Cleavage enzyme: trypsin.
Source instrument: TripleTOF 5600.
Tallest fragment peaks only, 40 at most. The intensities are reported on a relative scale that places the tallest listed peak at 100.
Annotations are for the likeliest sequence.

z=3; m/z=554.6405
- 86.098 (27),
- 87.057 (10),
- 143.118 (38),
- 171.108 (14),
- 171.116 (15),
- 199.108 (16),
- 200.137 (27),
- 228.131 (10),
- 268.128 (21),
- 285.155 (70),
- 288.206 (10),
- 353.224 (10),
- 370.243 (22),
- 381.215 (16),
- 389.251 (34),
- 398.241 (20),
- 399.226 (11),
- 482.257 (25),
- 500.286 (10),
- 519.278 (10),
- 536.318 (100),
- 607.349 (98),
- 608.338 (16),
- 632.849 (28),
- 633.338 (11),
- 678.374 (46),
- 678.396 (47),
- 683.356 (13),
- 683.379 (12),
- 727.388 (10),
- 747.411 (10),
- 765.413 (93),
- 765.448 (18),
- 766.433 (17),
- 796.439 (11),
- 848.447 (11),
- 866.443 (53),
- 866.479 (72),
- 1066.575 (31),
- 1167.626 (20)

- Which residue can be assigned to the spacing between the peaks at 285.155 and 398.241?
  The match is leucine or isoleucine (L/I): gap 113.086, residue mass 113.084.

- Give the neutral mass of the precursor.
  In daltons, 1660.900, from (m/z − 1.00728) × 3.

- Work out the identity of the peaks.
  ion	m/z
y2	288.206
y3	389.251
y4	536.318
y5	607.349
y6	678.396
y7	765.413
y8	866.479
y10	1066.575
y11	1167.626
y12++	632.849
b2	171.116
b3	285.155
b4	398.241
b7	683.379
y7-H2O	747.411
y8-H2O	848.447
b3-NH3	268.128
b4-NH3	381.215
a2	143.118
a4	370.243
PT internal	199.108
LPTS internal	399.226
immonium L/I	86.098
immonium N	87.057

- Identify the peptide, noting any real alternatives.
  GLNLPTSITSAAFTLR [0.99]

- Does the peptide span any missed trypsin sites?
  Count: 0.

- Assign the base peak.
  Peak at m/z 536.318, assigned y4: the last 4 residues (FTLR), charge 1+.

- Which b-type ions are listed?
  b2, b3, b4 and b7.